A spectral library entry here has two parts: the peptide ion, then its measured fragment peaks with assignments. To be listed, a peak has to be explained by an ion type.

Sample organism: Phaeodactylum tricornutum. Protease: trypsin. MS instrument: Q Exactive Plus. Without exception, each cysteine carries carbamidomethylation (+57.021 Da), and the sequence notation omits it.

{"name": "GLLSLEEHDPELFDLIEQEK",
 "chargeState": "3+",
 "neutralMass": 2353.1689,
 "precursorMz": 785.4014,
 "ions": [[171.11,654,"b2"],[173.13,225,"internal-LS-CO"],[199.11,188,"internal-PE-CO"],[199.18,185,"internal-LL-CO"],[201.12,502,"internal-LS"],[213.09,96,"internal-DP"],[215.14,98,"internal-LE-CO"],[227.10,179,"internal-PE"],[227.17,148,"internal-LL"],[229.12,165,"internal-DL"],[230.11,91,"internal-EQ-CO"],[235.10,95,"internal-FD-CO"],[240.10,243,"internal-EQ-H2O"],[243.13,211,"internal-LE"],[253.09,445,"internal-HD"],[258.11,246,"internal-EQ"],[258.14,469,"y2-H2O"],[263.10,211,"internal-FD"],[267.11,132,"internal-EH"],[276.15,247,"y2"],[284.20,295,"b3"],[340.19,118,"internal-PEL"],[342.20,114,"internal-DLI"],[353.22,245,"b4-H2O"],[364.12,116,"internal-EHD-H2O"],[371.19,111,"internal-IEQ"],[371.23,189,"b4"],[376.19,329,"internal-LFD"],[378.14,86,"internal-EEH-H2O"],[382.13,261,"internal-EHD"],[386.20,324,"y3-H2O"],[387.19,442,"y3-NH3"],[396.15,113,"internal-EEH"],[404.21,396,"y3"],[479.19,112,"internal-EHDP"],[489.27,81,"internal-LFDL"],[511.18,251,"internal-EEHD"],[515.24,437,"y4-H2O"],[533.25,945,"y4"],[602.28,141,"internal-PELFD"],[646.34,844,"y5"],[715.36,115,"internal-PELFDL"],[759.42,712,"y6"],[857.42,88,"y7-NH3"],[874.45,1000,"y7"],[879.45,112,"b8"],[976.47,94,"b9-H2O"],[994.48,497,"b9"],[1021.52,748,"y8"],[1036.00,182,"y17²⁺"],[1092.53,112,"y18²⁺"],[1134.60,241,"y9"],[1220.58,650,"b11"],[1333.66,254,"b12"],[1360.70,737,"y11"],[1475.72,173,"y12"],[1595.75,89,"b14"]]}
P(correct): 90%

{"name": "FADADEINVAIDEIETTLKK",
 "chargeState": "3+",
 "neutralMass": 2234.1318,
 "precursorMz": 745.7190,
 "ions": [[157.13,83,"internal-AI-CO"],[159.08,237,"internal-AD-CO"],[171.11,74,"internal-VA"],[185.13,121,"internal-AI"],[186.12,84,"internal-NV-CO"],[187.07,225,"internal-AD"],[191.12,1000,"a2"],[197.13,73,"internal-TL-H2O"],[201.12,70,"internal-ID-CO"],[214.12,78,"internal-NV"],[215.14,138,"internal-TL"],[217.08,59,"internal-DE-CO"],[219.11,490,"b2"],[228.13,205,"internal-IN"],[229.12,74,"internal-ID"],[242.19,65,"internal-LK"],[245.08,330,"internal-DE"],[275.21,82,"y2"],[285.16,65,"internal-NVA"],[300.16,54,"internal-AID"],[302.10,222,"internal-DAD"],[316.11,165,"internal-ADE"],[334.14,449,"b3"],[339.16,53,"internal-EIN-H2O"],[357.18,61,"internal-EIN"],[358.16,200,"internal-DEI"],[373.13,45,"internal-ADAD"],[388.29,56,"y3"],[405.17,61,"b4"],[429.20,55,"internal-ADEI"],[431.14,274,"internal-DADE"],[472.21,61,"internal-DEIN"],[590.39,161,"y5"],[649.25,46,"b6"],[719.43,182,"y6"],[737.41,47,"y13²⁺"],[832.52,126,"y7"],[876.37,77,"b8"],[961.55,209,"y8"],[1076.58,528,"y9"],[1189.67,331,"y10"],[1260.70,748,"y11"],[1359.77,184,"y12"],[1473.82,266,"y13"],[1586.88,47,"y14"]]}
P(correct): 99%